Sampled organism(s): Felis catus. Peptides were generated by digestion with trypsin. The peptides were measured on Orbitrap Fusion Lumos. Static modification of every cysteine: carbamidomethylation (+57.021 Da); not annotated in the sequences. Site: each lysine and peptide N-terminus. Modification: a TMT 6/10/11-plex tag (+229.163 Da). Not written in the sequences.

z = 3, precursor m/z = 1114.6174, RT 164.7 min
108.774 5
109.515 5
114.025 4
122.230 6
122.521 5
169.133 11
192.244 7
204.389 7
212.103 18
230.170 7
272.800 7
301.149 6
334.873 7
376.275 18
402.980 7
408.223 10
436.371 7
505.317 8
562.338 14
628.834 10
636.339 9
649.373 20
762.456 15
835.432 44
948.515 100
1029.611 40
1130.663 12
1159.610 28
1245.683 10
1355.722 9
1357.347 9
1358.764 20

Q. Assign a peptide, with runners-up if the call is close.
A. FVCAQLPNPVLESISVIDTPGILSGEK
Conf.: 99%

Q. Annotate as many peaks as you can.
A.
212.103,internal PN
230.170,tag ion
376.275,y1
408.223,internal PNPV
505.317,y2
562.338,y3
636.339,b3
649.373,y4
762.456,y5
835.432,b5
948.515,b6
1029.611,y8
1130.663,y9
1159.610,b8
1245.683,y10
1355.722,b10
1358.764,y11

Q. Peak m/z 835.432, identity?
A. m/z 835.432 is assigned as b5, that is, the first 5 residues (FVCAQ), charge 1+.

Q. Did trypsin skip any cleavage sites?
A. None present.